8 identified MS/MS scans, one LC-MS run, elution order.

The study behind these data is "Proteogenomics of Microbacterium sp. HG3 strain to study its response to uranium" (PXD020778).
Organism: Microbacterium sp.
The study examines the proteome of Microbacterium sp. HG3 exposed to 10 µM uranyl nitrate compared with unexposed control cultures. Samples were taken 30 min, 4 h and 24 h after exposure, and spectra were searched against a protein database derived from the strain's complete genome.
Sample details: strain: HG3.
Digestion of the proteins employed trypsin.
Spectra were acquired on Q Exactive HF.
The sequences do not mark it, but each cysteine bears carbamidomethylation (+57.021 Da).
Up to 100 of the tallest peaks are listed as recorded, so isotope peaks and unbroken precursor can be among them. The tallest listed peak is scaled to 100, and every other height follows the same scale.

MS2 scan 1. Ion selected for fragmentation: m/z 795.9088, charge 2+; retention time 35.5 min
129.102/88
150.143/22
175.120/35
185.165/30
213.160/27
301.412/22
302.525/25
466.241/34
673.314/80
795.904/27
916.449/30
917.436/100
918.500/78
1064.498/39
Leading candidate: AMAQRDPLIEYQR
P(correct): 90%
Mods: none
Order not fixed by the main ion series: A1-D6, P7-E10, Y11-Q12
Peak annotations: 175.120 [y1+], 466.241 [y3+], 673.314 [b6+], 795.904 [precursor++], 918.500 [y7+]

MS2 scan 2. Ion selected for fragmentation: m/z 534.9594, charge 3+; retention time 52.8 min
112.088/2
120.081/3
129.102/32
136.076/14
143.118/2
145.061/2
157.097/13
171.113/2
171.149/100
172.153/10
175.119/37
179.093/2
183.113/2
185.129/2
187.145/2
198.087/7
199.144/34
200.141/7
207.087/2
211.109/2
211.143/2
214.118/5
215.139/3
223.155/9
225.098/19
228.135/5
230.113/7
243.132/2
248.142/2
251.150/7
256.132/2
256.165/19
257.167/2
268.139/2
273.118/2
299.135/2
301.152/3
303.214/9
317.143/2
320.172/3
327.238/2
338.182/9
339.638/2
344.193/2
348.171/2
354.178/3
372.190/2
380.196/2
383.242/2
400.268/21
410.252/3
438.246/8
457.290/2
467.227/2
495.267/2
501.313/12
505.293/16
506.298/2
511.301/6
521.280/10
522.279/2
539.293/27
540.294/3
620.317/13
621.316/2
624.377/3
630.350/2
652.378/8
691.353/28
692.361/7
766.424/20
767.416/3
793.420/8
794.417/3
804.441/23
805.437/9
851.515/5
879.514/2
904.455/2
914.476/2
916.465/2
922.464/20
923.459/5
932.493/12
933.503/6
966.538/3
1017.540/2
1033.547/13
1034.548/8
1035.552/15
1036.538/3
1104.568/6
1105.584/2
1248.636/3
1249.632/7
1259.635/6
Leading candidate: VVGVGSATQLADAMKR
P(correct): 99%
Mods: none
Order not fixed by the main ion series: G5-A7, A13-M14
Peak annotations: 112.088 [Imm-R-NH3], 129.102 [internal-VG-CO], 145.061 [internal-GS], 157.097 [internal-VG], 171.149 [a2+], 172.153 [a2+ isotope], 175.119 [y1+], 185.129 [internal-LA], 199.144 [b2+], 214.118 [internal-GVG], 230.113 [internal-TQ], 256.165 [b3+], 257.167 [b3+ isotope], 301.152 [internal-ATQ], 303.214 [y2+], 317.143 [internal-GSAT], 505.293 [y4+], 506.298 [y4+ isotope], 620.317 [y5+], 621.316 [y5+ isotope], 691.353 [y6+], 692.361 [y6+ isotope], 804.441 [y7+], 805.437 [y7+ isotope], 932.493 [y8+], 933.503 [y8+ isotope], 1033.547 [y9+], 1034.548 [y9+ isotope], 1248.636 [y12+]

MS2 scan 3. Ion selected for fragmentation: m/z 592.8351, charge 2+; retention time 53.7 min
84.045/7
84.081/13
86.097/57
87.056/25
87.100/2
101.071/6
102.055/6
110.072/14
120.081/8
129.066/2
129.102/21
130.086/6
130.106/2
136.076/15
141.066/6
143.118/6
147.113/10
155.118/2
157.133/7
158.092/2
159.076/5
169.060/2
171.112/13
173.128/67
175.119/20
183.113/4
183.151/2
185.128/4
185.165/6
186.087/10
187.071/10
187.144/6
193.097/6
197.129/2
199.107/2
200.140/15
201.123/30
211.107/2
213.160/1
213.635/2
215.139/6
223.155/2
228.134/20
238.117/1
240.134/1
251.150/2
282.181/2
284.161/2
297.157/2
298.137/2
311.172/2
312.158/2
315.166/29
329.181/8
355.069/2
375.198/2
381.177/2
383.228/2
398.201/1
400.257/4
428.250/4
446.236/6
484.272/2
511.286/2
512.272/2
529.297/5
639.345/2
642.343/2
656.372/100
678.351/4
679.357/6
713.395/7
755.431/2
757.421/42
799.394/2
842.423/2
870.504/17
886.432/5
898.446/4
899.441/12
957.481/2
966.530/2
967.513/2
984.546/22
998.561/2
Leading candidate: SLNLTPIAAER
P(correct): 99%
Mods: none
Order not fixed by the main ion series: S1-L2, P6-I7, A9-E10
Peak annotations: 84.045 [Imm-E-H2O], 86.097 [Imm-L/I], 87.056 [Imm-N], 87.100 [Imm-L/I isotope], 102.055 [Imm-E], 157.133 [internal-IA-CO], 158.092 [y1-NH3+], 171.112 [internal-TP-CO], 173.128 [a2+], 175.119 [y1+], 183.113 [b2-H2O+], 185.128 [internal-IA], 187.144 [internal-LT-CO], 197.129 [internal-LT-H2O], 199.107 [internal-TP], 200.140 [internal-LN-CO], 201.123 [b2+], 215.139 [internal-LT], 228.134 [internal-LN], 282.181 [internal-PIA], 297.157 [b3-H2O+], 298.137 [b3-NH3+], 311.172 [internal-NLT-H2O], 315.166 [b3+], 329.181 [internal-NLT], 375.198 [y3+], 383.228 [internal-TPIA], 400.257 [a4+], 428.250 [b4+], 446.236 [y4+], 511.286 [b5-H2O+], 512.272 [b5-NH3+], 529.297 [b5+], 639.345 [y6-NH3+], 656.372 [y6+], 757.421 [y7+], 870.504 [y8+], 966.530 [y9-H2O+], 967.513 [y9-NH3+], 984.546 [y9+]

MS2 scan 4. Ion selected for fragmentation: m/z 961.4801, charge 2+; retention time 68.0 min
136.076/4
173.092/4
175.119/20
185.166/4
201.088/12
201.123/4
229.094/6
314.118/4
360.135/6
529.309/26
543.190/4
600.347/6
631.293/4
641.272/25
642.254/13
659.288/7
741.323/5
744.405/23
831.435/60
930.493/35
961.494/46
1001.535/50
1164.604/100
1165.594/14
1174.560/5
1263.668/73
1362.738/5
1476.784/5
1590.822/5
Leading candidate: EAMGGNVVYAVSGSAPLGSR
P(correct): 99%
Mods: none
Order not fixed by the main ion series: E1-A2, G13-S14, P16-S19
Peak annotations: 136.076 [Imm-Y], 173.092 [a2+], 175.119 [y1+], 201.088 [b2+], 229.094 [internal-GGN], 314.118 [b3-H2O+], 360.135 [internal-MGGN], 529.309 [y5+], 543.190 [b6-NH3+], 600.347 [y6+], 641.272 [b7-H2O+], 642.254 [b7-NH3+], 659.288 [b7+], 741.323 [b8-NH3+], 744.405 [y8+], 831.435 [y9+], 930.493 [y10+], 1001.535 [y11+], 1164.604 [y12+], 1263.668 [y13+], 1362.738 [y14+], 1476.784 [y15+], 1590.822 [y17+]

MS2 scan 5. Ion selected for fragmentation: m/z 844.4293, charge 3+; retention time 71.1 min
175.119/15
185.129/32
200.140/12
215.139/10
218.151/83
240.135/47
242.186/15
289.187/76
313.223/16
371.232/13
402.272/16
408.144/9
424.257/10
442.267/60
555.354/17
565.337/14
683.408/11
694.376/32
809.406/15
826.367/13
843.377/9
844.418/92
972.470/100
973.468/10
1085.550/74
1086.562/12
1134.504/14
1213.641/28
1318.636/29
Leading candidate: ALKELQDDGGYQKIYDEYLAAK
P(correct): 99%
Mods: none
Order not fixed by the main ion series: A1-L2, D7-Q12, A21-K22
Peak annotations: 185.129 [b2+], 200.140 [y2-H2O+], 218.151 [y2+], 242.186 [internal-LK], 289.187 [y3+], 313.223 [b3+], 371.232 [internal-LKE], 402.272 [y4+], 408.144 [internal-YDE], 424.257 [b4-H2O+], 442.267 [b4+], 555.354 [b5+], 565.337 [y5+], 683.408 [b6+], 694.376 [y6+], 809.406 [y7+], 972.470 [y8+], 973.468 [y8+ isotope], 1085.550 [y9+], 1086.562 [y9+ isotope], 1213.641 [y10+], 1318.636 [b12+]

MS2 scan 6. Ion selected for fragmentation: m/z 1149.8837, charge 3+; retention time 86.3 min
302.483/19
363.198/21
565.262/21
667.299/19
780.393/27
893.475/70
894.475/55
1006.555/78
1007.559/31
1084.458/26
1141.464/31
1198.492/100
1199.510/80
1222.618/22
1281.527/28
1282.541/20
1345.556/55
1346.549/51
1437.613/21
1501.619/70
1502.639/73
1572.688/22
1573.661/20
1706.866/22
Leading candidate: ALHTEDLLITDESGPIGLAGVM[Oxidation]GGGTTEMSDSTR
P(correct): 90%
Mods: oxidation on M22
Order not fixed by the main ion series: A1-D6, T10-D11, E12-L18, G20-V21, G25-M29, S30-D31, S32-R34
Peak annotations: 363.198 [y3+], 565.262 [y5+], 667.299 [b6+], 780.393 [b7+], 893.475 [b8+], 894.475 [b8+ isotope], 1006.555 [b9+], 1007.559 [b9+ isotope], 1084.458 [y10+], 1141.464 [y11+], 1198.492 [y12+], 1222.618 [b11+], 1345.556 [y13+], 1346.549 [y13+ isotope], 1501.619 [y15+], 1572.688 [y16+]

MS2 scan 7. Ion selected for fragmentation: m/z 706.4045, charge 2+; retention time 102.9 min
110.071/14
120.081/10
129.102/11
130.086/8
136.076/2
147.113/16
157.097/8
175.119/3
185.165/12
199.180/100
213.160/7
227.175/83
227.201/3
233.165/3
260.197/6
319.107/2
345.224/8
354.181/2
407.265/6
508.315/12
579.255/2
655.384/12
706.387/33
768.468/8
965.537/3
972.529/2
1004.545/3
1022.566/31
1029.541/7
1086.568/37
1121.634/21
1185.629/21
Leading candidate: ILVGGGM[Oxidation]LFTFLK
P(correct): 99%
Mods: oxidation on M7
Order not fixed by the main ion series: G6-M7
Peak annotations: 120.081 [Imm-F], 129.102 [y1-H2O+], 130.086 [y1-NH3+], 147.113 [y1+], 157.097 [internal-VG], 185.165 [internal-LV-CO], 199.180 [a2+], 213.160 [internal-LV], 227.175 [b2+], 260.197 [y2+], 319.107 [internal-GGGM[Oxidation]], 407.265 [y3+], 508.315 [y4+], 655.384 [y5+], 768.468 [y6+], 972.529 [y8+], 1022.566 [y10-CH4SO+], 1029.541 [y9+], 1086.568 [y10+], 1121.634 [y11-CH4SO+], 1185.629 [y11+]

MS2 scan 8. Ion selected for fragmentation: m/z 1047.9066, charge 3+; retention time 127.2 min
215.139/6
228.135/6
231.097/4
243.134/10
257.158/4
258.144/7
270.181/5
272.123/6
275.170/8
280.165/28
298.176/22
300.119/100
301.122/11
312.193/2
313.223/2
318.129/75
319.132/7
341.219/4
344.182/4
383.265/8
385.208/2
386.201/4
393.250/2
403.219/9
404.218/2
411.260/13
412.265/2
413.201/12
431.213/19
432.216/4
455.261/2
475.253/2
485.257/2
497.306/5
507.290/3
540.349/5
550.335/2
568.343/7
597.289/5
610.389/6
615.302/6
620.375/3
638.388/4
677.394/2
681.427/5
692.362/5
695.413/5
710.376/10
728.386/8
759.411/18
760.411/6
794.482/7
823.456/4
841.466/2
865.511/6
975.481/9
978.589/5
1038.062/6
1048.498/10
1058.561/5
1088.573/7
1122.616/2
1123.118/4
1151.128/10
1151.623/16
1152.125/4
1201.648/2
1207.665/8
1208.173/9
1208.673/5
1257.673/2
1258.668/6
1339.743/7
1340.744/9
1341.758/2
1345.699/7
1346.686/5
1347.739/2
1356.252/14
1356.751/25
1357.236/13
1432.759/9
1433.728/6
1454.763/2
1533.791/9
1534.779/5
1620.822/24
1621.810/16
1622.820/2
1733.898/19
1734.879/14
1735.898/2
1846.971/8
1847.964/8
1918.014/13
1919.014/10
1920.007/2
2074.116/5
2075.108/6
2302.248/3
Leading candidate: STELPTVLGGLGVAILSTSSGLLTDRQAEQK
P(correct): 99%
Mods: none
Order not fixed by the main ion series: S1-E3, P5-V7, G10-L11, G12-V13, T24-D25, R26-Q27, A28-E29, Q30-K31
Peak annotations: 215.139 [internal-LT], 228.135 [internal-LGG], 231.097 [internal-TE], 243.134 [internal-EL], 257.158 [y2-H2O+], 258.144 [y2-NH3+], 270.181 [internal-VLG], 275.170 [y2+], 280.165 [internal-PTV-H2O], 298.176 [internal-PTV], 300.119 [b3-H2O+], 301.122 [b3-H2O+ isotope], 312.193 [internal-LPT], 318.129 [b3+], 319.132 [b3+ isotope], 341.219 [internal-LGGL], 344.182 [internal-TEL], 386.201 [y3-H2O+], 403.219 [a4+], 404.218 [a4+ isotope], 411.260 [internal-LPTV], 412.265 [internal-LPTV isotope], 413.201 [b4-H2O+], 431.213 [b4+], 432.216 [b4+ isotope], 475.253 [y4+], 710.376 [b7-H2O+], 728.386 [b7+], 759.411 [y6+], 760.411 [y6+ isotope], 823.456 [b8-H2O+], 841.466 [b8+], 975.481 [y8+], 1088.573 [y9+], 1122.616 [y22++], 1123.118 [y22++ isotope], 1151.128 [y23++], 1151.623 [y23++ isotope], 1152.125 [y23++ 2nd isotope], 1201.648 [y10+], 1207.665 [y24++], 1208.173 [y24++ isotope], 1208.673 [y24++ 2nd isotope], 1258.668 [y11+], 1345.699 [y12+], 1347.739 [y27-NH3++], 1356.252 [y27++], 1356.751 [y27++ isotope], 1432.759 [y13+], 1533.791 [y14+], 1620.822 [y15+], 1733.898 [y16+], 1846.971 [y17+], 1847.964 [y17+ isotope], 1918.014 [y18+], 1919.014 [y18+ isotope], 1920.007 [y18+ 2nd isotope], 2074.116 [y20+], 2075.108 [y20+ isotope]